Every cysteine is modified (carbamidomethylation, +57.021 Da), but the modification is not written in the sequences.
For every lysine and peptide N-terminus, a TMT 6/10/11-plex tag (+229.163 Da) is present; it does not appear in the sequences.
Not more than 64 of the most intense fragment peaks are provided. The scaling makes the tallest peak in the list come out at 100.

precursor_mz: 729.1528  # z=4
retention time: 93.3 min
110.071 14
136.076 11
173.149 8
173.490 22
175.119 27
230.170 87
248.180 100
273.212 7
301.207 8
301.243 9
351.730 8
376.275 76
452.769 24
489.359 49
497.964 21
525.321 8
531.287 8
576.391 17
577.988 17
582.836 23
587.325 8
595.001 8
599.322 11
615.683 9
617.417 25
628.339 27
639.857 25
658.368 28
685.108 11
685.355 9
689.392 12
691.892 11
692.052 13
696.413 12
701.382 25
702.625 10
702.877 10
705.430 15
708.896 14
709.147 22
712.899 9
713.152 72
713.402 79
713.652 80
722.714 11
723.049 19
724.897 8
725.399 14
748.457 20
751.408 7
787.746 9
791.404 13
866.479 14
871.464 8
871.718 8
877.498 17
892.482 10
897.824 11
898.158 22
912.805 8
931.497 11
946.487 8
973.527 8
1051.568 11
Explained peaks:
mz,ion
376.275,y1+
489.359,y2+
617.417,y3+
748.457,y4+
877.498,y5+
301.207,b1+
452.769,b4++
599.322,b9+++
722.714,b12+++
273.212,a1+
713.152,prec-CH4SO++++
724.897,prec-NH3++++
230.170,intact tag
713.402,prec-CH4SO++++ iso1
713.652,prec-CH4SO++++ iso2
723.049,b12+++ iso1
Candidate: AMKDEEKM[Oxidation]EIQEMQLK (low, 50%); alternatively AMKDEEKM[Oxidation]ELQEMQLK (low, 45%)
Measured neutral mass: 2912.582 Da

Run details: Sampled organism(s): Sus scrofa domesticus. Recorded for this sample: strain: Large White; material: myocardial tissue. The protease used was trypsin. Instrument: Orbitrap Fusion (fragmentation by HCD).